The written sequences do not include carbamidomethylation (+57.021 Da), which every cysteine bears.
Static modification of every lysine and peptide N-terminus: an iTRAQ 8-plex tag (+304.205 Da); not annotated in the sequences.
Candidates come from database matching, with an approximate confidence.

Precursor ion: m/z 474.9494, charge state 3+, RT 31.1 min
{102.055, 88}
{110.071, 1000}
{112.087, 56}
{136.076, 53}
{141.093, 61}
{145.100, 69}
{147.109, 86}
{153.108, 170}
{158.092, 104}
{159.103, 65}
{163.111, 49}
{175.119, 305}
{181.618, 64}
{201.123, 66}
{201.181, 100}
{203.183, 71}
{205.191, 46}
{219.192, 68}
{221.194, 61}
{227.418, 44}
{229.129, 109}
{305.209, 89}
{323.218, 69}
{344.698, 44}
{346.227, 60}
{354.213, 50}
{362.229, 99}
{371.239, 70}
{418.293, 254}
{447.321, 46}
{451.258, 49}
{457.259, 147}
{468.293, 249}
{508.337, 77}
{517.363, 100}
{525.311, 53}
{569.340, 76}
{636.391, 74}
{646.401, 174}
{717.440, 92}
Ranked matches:
  LVEAHTPPVR | very strong, 99%
Calculated mass: 1421.8298 Da
Precursor mass error: -2.4 ppm
Intensity explained: 61%
Bonds covered: 8 of 9
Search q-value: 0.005
Protein match: Bifunctional lysine-specific demethylase and histidyl-hydroxylase (RIOX1, A0A8C2R095)
Residues: 130-139
Species: Capra hircus
Order not fixed by the main ion series: P8-V9
Interpreted peaks: y1 at 175.119; y3 at 371.239; y4 at 468.293; y5 at 569.340; b1 at 418.293; b2 at 517.363; b3 at 646.401; b4 at 717.440; y1-NH3 at 158.092; y3-NH3 at 354.213; y4-NH3 at 451.258; y6-H2O²⁺ at 344.698; immonium E at 102.055; immonium H at 110.071; immonium R-NH3 at 112.087; whole tag at 305.209

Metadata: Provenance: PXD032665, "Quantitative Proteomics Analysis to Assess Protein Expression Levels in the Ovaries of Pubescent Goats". The sample was obtained from Capra hircus. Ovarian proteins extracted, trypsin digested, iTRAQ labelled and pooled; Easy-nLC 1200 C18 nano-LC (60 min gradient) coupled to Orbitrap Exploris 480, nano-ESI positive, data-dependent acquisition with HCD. Cleavage enzyme: trypsin.